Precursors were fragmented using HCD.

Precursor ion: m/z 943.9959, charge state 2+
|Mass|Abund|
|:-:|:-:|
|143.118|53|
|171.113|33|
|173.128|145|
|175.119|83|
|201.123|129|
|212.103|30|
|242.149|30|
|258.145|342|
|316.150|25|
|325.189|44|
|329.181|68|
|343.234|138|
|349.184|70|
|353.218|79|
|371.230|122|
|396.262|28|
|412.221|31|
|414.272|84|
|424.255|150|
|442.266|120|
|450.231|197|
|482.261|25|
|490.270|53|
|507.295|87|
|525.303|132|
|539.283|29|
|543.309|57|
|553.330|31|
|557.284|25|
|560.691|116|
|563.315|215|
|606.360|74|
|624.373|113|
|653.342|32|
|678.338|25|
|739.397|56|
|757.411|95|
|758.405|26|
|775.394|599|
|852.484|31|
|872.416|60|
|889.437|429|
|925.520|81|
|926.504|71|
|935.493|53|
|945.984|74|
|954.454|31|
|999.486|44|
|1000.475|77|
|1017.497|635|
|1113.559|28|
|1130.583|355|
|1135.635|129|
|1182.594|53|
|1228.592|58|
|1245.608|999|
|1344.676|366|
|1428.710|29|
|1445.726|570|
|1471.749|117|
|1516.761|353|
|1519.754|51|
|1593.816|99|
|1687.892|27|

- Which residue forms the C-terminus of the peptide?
  Arginine, i.e. R.

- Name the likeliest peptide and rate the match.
  SLGLATVDIQNPDITSSR
How sure: 99%

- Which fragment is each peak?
  y1+ = 175.119 | y3+ = 349.184 | y4+ = 450.231 | y5+ = 563.315 | y6+ = 678.338 | y7+ = 775.394 | y8+ = 889.437 | y9+ = 1017.497 | y10+ = 1130.583 | y11+ = 1245.608 | y12+ = 1344.676 | y13+ = 1445.726 | y14+ = 1516.761 | b2+ = 201.123 | b3+ = 258.145 | b4+ = 371.230 | b5+ = 442.266 | b6+ = 543.309 | b8+ = 757.411 | y8-NH3+ = 872.416 | y9-H2O+ = 999.486 | y9-NH3+ = 1000.475 | y10-NH3+ = 1113.559 | y10-NH3++ = 557.284 | y13-NH3+ = 1428.710 | b4-H2O+ = 353.218 | b5-H2O+ = 424.255 | b6-H2O+ = 525.303 | b7-H2O+ = 624.373 | b8-H2O+ = 739.397 | b9-H2O+ = 852.484 | a2+ = 173.128 | a4+ = 343.234 | a5+ = 414.272 | LG-CO internal = 143.118 | LG internal = 171.113 | NP internal = 212.103 | IQ internal = 242.149 | TVD internal = 316.150

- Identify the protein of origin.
  Actin nucleation-promoting factor WAS (WAS, P42768), residues 194 to 211.

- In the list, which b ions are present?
  b2, b3, b4, b5, b6 and b8.

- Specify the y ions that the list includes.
  y1, y3, y4, y5, y6, y7, y8, y9, y10, y11, y12, y13 and y14.

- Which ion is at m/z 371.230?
  m/z 371.230 = b4+; the first 4 residues (SLGL), charge 1+.